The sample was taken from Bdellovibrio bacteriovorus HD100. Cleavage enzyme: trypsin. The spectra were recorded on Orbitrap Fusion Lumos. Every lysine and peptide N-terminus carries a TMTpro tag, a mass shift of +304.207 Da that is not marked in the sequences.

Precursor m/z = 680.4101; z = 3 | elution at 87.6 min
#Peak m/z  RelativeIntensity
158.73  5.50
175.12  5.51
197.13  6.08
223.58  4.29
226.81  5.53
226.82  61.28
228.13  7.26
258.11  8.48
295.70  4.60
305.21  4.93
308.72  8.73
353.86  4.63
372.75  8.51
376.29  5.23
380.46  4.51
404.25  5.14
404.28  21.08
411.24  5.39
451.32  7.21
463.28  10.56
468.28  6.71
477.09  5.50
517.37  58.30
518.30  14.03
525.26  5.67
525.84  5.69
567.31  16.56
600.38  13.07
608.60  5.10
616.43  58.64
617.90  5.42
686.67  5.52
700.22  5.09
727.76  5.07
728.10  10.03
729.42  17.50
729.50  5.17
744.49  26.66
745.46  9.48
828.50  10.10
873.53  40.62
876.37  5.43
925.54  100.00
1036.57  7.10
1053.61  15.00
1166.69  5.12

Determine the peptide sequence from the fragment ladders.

Precursor record: m/z 680.4101 | charge 3+ | neutral mass 2038.208 Da.

In the y series, reading runs from the C-terminus and begins at water plus a proton (19.018):
y1 175.12: +156.10 = R
y(n) 600.38: +425.26 = an open gap
y(n) 729.42: +129.04 = E
y(n) 828.50: +99.08 = V
y(n) 925.54: +97.04 = P
y(n) 1053.61: +128.07 = Q
y(n) 1166.69: +113.08 = L/I
Interval from the last y ion to the full peptide (MH+): 872.53 = an open gap

b ladder (N-terminus first), start = proton (1.007):
b1 404.28: +403.27 = V with the terminal +304.21
b2 517.37: +113.09 = L/I
b3 616.43: +99.06 = V
b4 744.49: +128.06 = Q
b5 873.53: +129.04 = E

Combined: VLVQELQPVE[425.26]R. These steps give only the mass of each gap. Mass does not tell L from I, so L stands for either.

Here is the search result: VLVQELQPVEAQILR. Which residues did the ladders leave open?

Gap 425.26 -> AQIL (425.264)
Peptide mass: 2038.211 Da (calculated).

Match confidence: 99%
Peaks accounted for: y1 at 175.12; int(PV) at 197.13; int(VQ) at 228.13; int(QE) at 258.11; intact tag at 305.21; a1 at 376.29; b1 at 404.28; y8++ at 463.28; b2 at 517.37; y9-H2O++ at 518.30; int(PVEAQ) at 525.26; y5 at 600.38; b3 at 616.43; y6 at 729.42; b4 at 744.49; y7 at 828.50; b5 at 873.53; y8 at 925.54; y9-NH3 at 1036.57; y9 at 1053.61; y10 at 1166.69